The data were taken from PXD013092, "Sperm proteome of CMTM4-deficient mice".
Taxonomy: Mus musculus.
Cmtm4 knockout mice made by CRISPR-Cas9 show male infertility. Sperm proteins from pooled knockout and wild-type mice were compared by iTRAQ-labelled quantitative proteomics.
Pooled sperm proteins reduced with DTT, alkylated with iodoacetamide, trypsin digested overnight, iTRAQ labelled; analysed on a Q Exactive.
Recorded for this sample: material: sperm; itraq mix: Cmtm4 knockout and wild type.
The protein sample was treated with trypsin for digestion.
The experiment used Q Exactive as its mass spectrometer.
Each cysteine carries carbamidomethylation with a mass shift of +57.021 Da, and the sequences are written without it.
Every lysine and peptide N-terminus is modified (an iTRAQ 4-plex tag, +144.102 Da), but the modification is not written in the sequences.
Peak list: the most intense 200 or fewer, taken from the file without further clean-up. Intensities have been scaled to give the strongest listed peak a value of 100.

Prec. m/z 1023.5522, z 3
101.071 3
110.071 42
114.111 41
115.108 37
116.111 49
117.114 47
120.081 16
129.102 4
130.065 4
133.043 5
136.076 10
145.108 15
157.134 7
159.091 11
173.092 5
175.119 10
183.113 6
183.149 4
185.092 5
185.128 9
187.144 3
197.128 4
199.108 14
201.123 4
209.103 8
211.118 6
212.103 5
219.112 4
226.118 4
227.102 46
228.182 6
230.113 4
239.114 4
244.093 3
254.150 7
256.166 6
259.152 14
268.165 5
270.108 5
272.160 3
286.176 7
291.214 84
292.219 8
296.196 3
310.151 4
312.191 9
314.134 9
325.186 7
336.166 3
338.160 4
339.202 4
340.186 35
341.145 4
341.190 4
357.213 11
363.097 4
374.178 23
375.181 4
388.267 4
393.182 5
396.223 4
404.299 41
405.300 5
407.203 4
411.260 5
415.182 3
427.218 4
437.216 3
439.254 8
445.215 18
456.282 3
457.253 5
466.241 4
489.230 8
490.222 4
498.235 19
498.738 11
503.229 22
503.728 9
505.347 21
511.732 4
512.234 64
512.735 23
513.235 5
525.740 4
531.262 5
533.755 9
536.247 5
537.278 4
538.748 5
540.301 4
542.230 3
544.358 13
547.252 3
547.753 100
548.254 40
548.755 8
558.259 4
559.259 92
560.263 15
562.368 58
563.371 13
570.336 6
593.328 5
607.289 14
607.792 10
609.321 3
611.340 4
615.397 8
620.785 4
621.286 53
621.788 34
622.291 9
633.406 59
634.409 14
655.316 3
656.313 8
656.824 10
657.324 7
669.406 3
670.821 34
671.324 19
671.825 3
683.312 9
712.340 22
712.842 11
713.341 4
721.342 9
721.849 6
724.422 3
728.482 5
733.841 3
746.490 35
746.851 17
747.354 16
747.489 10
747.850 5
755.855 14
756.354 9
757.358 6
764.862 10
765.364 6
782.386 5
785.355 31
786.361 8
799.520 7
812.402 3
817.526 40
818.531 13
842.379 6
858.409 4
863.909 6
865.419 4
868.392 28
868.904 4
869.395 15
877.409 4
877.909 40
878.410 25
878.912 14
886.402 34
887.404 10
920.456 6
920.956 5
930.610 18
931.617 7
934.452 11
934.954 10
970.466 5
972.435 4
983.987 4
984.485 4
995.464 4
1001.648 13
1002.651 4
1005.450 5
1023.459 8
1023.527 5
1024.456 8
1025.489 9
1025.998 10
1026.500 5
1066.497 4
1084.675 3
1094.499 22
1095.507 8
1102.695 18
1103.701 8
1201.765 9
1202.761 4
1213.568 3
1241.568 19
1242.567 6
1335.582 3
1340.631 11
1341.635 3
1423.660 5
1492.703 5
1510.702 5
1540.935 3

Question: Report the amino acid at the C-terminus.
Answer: Residue: lysine (K).

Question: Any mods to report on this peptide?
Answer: Nope.

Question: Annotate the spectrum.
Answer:
y1 291.214
y2 404.299
y3 505.347
y4 562.368
y5 633.406
y6 746.490
y7 817.526
y8 930.610
y9 1001.648
y10 1102.695
y11 1201.765
y14 1540.935
b1 259.152
b2 374.178
b3 445.215
b4 559.259
b5 656.313
b6 785.355
b7 886.402
b8(2+) 512.234
b9 1094.499
b9(2+) 547.753
b10 1241.568
b10(2+) 621.286
b11 1340.631
b11(2+) 670.821
b12(2+) 721.342
b13(2+) 764.862
b15(2+) 877.909
b16(2+) 934.452
b17(2+) 983.987
y4-H2O 544.358
y5-H2O 615.397
y6-H2O 728.482
y7-H2O 799.520
y10-H2O 1084.675
b4-NH3 542.230
b7-H2O 868.392
b8-H2O 1005.450
b8-H2O(2+) 503.229
b9-H2O(2+) 538.748
b12-H2O 1423.660
b12-H2O(2+) 712.340
b13-H2O 1510.702
b13-H2O(2+) 755.855
a4 531.262
a6 757.358
a7 858.409
a9 1066.497
a10 1213.568
internal-AL-CO 157.134
internal-TA 173.092
internal-VT-H2O 183.113
internal-SP 185.092
internal-AL 185.128
internal-PE-CO 199.108
internal-VT 201.123
internal-HA 209.103
internal-TH-CO 211.118
internal-NP 212.103
internal-AF 219.112
internal-PE 227.102
internal-AGT 230.113
internal-TH 239.114
internal-VTA-H2O 254.150
internal-ALA 256.166
internal-TAL-H2O 268.165
internal-VTA 272.160
internal-TAL 286.176
internal-THA 310.151
internal-SPE 314.134
internal-PEI 340.186
internal-NPE 341.145
internal-TALA 357.213
internal-TSPE 415.182
internal-SPEI 427.218
internal-PEIV 439.254
internal-PETHA 536.247
internal-PEIVT 540.301
internal-PEIVTA 611.340
internal-PETHAF 683.312
imm(H) 110.071
imm(F) 120.081
tag ion 145.108
tag reporter 114.111
tag reporter 115.108
tag reporter 116.111
tag reporter 117.114
y1 13C 292.219
internal-PEI 13C 341.190
b2 13C 375.181
y2 13C 405.300
b8-H2O(2+) 13C 503.728
b8(2+) 13C 512.735
b8(2+) 13C2 513.235
b9(2+) 13C 548.254
b9(2+) 13C2 548.755
b4 13C 560.263
y4 13C 563.371
b10(2+) 13C 621.788
b10(2+) 13C2 622.291
y5 13C 634.409
b11(2+) 13C 671.324
b11(2+) 13C2 671.825
b12-H2O(2+) 13C 712.842
b12-H2O(2+) 13C2 713.341
b12(2+) 13C 721.849
y6 13C 747.489
b13-H2O(2+) 13C 756.354
b13(2+) 13C 765.364
b6 13C 786.361
y7 13C 818.531
b7-H2O 13C 869.395
b15(2+) 13C 878.410
b15(2+) 13C2 878.912
b7 13C 887.404
y8 13C 931.617
b16(2+) 13C 934.954
b17(2+) 13C 984.485
y9 13C 1002.651
b9 13C 1095.507
y10 13C 1103.701
y11 13C 1202.761
b10 13C 1242.567
b11 13C 1341.635

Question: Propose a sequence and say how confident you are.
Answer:
#1 NDANPETHAFVTSPEIVTALAIAGTLK	99%